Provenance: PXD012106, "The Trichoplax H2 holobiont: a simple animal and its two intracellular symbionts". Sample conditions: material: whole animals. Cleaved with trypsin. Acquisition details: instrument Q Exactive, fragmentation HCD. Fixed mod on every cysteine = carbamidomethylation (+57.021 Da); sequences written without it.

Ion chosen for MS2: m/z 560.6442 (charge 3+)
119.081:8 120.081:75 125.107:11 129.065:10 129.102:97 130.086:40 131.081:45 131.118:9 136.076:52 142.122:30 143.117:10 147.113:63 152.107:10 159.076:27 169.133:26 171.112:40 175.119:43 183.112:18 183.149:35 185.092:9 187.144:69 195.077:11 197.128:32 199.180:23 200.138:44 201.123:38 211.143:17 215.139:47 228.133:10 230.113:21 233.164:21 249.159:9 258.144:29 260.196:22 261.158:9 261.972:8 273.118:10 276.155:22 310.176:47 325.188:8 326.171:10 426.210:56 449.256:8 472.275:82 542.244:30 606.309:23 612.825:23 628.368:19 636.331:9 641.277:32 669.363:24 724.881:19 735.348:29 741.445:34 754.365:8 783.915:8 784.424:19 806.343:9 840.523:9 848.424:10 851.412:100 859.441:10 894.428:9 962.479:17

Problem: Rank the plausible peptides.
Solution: LTQICSHVLGVPVEK [secure]

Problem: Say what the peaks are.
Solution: 129.10 (y(1)-H2O); 130.09 (y(1)-NH3); 147.11 (y(1)); 187.14 (a(2)); 197.13 (b(2)-H2O); 215.14 (b(2)); 228.13 (y(4)-NH3 2+); 258.14 (y(2)-H2O); 276.16 (y(2)); 325.19 (b(3)-H2O); 326.17 (b(3)-NH3); 472.28 (y(4)); 612.83 (y(11) 2+); 628.37 (y(6)); 669.36 (y(12) 2+); 724.88 (y(13)-NH3 2+); 741.45 (y(7)); 783.92 (y(14) 2+); 840.52 (y(8))

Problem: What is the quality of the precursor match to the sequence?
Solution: Calculation gives m/z 560.6432, hence an error of +1.9 ppm.